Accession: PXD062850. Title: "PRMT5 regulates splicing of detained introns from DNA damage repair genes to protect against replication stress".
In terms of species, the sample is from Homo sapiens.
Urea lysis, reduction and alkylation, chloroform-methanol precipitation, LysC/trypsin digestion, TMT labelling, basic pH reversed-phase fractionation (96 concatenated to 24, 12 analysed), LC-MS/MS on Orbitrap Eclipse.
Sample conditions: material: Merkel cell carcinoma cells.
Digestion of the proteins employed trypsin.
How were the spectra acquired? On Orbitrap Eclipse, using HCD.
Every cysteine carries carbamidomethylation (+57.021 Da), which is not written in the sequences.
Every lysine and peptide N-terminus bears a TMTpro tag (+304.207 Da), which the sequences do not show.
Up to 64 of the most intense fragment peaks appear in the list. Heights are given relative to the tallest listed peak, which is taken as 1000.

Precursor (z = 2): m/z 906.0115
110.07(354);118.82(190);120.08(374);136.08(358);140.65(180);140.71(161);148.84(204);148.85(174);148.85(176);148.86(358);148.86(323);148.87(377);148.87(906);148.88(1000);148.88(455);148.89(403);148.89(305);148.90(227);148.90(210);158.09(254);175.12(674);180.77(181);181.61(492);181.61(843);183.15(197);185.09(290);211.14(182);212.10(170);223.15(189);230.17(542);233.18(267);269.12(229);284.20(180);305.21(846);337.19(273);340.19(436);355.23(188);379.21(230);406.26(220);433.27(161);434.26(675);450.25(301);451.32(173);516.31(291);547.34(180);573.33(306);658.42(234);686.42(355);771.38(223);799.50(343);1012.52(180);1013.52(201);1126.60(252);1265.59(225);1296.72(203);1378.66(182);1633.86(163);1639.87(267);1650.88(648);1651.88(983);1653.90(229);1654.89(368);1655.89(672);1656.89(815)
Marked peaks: F immonium 120.08, Y immonium 136.08, y1-NH3 158.09, y1 175.12, intact tag 305.21, y3 379.21, y4 450.25, b2 516.31, b3 573.33, a4 658.42, b4 686.42, y7 771.38, b5 799.50, y9 1012.52, y9 M+1 1013.52
Proposed sequence: PNGLILQYGTAGFR
Certainty: firm, 99%
Chemical formula: C77[13C]7H132N20[15N]2O22
Calculated monoisotopic mass: 1810.0062 Da
Organism: Homo sapiens